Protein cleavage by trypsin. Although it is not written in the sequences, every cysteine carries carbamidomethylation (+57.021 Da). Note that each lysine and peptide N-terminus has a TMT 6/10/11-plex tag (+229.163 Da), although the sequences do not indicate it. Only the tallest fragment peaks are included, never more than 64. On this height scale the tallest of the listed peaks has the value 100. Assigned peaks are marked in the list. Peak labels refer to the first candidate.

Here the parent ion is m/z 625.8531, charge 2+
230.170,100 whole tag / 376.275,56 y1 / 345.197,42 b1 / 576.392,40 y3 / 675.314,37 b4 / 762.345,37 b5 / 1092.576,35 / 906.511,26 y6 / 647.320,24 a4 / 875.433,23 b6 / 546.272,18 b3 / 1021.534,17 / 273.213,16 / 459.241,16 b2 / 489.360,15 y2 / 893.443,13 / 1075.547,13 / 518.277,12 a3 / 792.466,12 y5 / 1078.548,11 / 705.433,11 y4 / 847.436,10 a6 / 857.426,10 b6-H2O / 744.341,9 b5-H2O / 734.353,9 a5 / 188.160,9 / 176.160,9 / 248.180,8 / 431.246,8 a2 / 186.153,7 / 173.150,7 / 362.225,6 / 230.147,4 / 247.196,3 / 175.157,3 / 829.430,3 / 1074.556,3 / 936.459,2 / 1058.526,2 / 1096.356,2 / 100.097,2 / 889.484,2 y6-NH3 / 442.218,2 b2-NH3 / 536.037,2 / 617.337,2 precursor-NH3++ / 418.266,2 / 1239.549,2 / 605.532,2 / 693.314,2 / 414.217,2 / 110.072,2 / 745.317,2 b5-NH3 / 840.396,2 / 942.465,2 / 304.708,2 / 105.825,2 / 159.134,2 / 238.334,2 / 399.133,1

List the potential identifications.
DNSESLK 0.99

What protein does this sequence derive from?
5-azacytidine-induced protein 2 (AZI2, Q9H6S1), residues 116 to 122.

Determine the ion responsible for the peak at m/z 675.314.
It is b4 at m/z 675.314: the first 4 residues (DNSE), charge 1+.